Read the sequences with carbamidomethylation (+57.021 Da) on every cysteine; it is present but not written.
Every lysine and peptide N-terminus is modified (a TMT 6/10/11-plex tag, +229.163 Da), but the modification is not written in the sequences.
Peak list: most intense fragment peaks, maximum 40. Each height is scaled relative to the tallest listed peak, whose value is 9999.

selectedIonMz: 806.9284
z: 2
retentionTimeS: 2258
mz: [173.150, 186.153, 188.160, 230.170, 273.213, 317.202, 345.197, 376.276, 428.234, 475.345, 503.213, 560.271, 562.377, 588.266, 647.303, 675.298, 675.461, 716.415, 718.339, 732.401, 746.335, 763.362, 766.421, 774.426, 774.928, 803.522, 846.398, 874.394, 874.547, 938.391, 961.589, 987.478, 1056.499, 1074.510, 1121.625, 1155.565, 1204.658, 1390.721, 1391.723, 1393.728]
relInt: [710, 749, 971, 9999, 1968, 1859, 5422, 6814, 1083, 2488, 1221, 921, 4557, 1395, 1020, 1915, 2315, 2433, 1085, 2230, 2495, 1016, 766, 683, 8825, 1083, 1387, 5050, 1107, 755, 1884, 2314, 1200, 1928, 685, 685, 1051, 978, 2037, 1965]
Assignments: intact tag 230.170, a1+ 317.202, b1+ 345.197, y1+ 376.276, b2-CH4SO+ 428.234, y2+ 475.345, y3+ 562.377, b3-CH4SO+ 588.266, b4-CH4SO+ 675.298, y4+ 675.461, b5-CH4SO+ 746.335, prec-CH4SO++ 774.928, y5+ 803.522, b6-CH4SO+ 874.394, b6+ 938.391, y7+ 961.589, b7-CH4SO+ 987.478, b8-CH4SO+ 1074.510, y8+ 1121.625, y9-CH4SO+ 1204.658
Peptide: DM[Oxidation]CSAQLSVK [0.99]
Modifications: oxidation on M2
Intensity explained: 72%
Bond coverage: 8 of 9
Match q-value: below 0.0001
Order not fixed by the main ion series: S4-A5

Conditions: This sample is of Mus musculus origin. Sample details: material: skeletal muscle. The proteins underwent trypsin digestion. What were the spectra measured on? Q Exactive HF.